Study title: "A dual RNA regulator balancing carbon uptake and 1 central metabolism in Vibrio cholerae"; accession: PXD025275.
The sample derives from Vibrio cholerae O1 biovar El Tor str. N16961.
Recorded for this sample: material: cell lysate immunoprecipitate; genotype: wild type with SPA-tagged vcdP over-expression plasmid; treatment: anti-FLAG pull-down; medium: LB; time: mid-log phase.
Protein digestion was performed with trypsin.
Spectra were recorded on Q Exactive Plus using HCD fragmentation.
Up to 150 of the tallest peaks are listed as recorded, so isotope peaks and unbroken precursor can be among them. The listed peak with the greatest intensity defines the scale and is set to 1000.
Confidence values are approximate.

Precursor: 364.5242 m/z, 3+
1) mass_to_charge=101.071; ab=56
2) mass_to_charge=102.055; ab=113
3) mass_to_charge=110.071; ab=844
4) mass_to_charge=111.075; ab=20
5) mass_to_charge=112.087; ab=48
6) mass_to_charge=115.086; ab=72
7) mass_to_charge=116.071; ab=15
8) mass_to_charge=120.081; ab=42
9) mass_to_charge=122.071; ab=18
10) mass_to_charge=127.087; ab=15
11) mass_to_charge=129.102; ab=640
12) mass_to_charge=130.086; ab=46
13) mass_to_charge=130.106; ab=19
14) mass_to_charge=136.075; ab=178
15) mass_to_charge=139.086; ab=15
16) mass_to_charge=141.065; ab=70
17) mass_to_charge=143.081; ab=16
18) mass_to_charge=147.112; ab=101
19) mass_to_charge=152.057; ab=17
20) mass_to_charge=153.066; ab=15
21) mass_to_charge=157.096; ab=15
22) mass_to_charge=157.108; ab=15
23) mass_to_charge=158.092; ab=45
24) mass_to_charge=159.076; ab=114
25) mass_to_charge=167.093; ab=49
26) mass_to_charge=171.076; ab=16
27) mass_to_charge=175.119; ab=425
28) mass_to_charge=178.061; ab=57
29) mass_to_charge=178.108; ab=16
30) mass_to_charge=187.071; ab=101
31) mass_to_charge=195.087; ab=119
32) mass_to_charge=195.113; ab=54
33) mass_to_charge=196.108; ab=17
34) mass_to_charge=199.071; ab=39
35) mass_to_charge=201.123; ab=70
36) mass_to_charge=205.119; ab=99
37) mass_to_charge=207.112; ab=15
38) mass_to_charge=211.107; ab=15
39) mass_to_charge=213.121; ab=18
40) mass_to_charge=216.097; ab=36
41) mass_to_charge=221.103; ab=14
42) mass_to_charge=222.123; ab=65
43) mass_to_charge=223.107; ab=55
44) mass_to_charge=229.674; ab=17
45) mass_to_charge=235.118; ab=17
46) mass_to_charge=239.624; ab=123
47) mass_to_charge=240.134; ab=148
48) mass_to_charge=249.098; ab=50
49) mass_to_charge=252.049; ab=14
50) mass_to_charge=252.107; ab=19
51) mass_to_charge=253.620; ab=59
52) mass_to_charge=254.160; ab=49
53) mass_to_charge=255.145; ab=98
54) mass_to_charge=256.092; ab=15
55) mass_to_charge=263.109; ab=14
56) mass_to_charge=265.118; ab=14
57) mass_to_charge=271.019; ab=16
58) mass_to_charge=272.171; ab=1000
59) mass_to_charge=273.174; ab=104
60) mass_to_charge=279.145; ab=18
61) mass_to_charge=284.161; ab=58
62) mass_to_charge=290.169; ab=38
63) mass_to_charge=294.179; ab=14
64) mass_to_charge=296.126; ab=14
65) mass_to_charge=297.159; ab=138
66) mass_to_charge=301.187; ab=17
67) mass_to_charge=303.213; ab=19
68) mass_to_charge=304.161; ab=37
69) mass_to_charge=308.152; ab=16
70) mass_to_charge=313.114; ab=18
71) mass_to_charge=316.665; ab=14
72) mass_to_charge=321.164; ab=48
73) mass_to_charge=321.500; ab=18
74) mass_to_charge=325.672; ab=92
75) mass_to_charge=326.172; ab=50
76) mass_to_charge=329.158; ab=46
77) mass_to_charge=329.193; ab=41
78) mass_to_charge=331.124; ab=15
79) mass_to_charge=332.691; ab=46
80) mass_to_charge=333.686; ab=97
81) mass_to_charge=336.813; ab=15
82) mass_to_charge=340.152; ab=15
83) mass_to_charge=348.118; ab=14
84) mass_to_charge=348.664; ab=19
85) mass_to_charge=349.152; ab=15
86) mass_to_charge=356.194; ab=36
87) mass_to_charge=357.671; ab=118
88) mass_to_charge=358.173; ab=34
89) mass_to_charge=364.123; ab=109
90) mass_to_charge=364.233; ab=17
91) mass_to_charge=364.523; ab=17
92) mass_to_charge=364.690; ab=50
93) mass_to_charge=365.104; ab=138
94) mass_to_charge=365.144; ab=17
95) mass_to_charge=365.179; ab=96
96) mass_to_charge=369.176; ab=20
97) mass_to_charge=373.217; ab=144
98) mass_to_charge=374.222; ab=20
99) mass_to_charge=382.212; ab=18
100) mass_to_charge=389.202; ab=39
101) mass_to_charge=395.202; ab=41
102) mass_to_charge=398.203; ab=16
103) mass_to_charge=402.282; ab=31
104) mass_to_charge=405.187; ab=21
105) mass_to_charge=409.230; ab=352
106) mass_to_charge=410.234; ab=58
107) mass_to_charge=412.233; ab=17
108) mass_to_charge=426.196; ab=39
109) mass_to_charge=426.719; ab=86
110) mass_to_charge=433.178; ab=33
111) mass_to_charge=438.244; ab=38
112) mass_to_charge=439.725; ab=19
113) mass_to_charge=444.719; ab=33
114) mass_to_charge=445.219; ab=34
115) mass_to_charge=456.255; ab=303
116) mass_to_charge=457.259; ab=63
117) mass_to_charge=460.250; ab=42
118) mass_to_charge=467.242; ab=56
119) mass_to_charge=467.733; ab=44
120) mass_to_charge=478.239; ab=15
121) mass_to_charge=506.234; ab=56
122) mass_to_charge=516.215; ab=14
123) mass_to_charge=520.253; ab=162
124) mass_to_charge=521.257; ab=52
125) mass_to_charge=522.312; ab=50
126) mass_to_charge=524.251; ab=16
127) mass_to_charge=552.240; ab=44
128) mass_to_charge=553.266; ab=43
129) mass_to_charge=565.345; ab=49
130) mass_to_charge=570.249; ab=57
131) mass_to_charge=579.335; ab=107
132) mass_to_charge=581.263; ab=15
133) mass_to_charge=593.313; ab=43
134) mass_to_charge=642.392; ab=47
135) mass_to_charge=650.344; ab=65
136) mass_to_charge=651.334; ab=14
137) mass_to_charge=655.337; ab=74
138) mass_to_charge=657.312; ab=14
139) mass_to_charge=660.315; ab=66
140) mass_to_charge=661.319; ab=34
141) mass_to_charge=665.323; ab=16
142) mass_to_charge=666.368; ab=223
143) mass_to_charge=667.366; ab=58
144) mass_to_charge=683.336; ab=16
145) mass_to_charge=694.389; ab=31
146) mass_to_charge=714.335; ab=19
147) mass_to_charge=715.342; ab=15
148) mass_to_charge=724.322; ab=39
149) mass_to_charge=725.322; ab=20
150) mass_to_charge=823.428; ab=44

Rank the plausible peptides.
[Gln->pyro-Glu]-QKGESGLHPR 0.99

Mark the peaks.
m/z 101.071: imm. Q
m/z 102.055: imm. E
m/z 110.071: imm. H
m/z 111.075: imm. H M+1
m/z 112.087: imm. R-NH3
m/z 157.108: y1-H2O
m/z 158.092: y1-NH3
m/z 159.076: GE-CO internal
m/z 175.119: y1
m/z 187.071: GE internal
m/z 205.119: y3++
m/z 222.123: b2-H2O
m/z 223.107: b2-NH3
m/z 235.118: HP internal
m/z 240.134: b2
m/z 254.160: y2-H2O
m/z 255.145: y2-NH3
m/z 272.171: y2
m/z 273.174: y2 M+1
m/z 279.145: b3-H2O
m/z 290.169: y5++
m/z 297.159: b3
m/z 331.124: GESG internal
m/z 333.686: y6++
m/z 364.523: p+++
m/z 389.202: y7-H2O++
m/z 395.202: SGLH internal
m/z 398.203: a4
m/z 409.230: y3
m/z 410.234: y3 M+1
m/z 426.196: b4
m/z 426.719: y8++
m/z 522.312: y4
m/z 552.240: b6-H2O
m/z 570.249: b6
m/z 579.335: y5
m/z 655.337: a7
m/z 665.323: b7-H2O
m/z 666.368: y6
m/z 667.366: y6 M+1
m/z 683.336: b7

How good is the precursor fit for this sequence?
Against the calculated m/z of 364.5246, the error is -1.1 ppm.

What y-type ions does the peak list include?
y1, y2, y3, y4, y5, y6 and y8.

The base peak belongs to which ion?
At m/z 272.171: y2, corresponding to the last 2 residues (PR), charge 1+.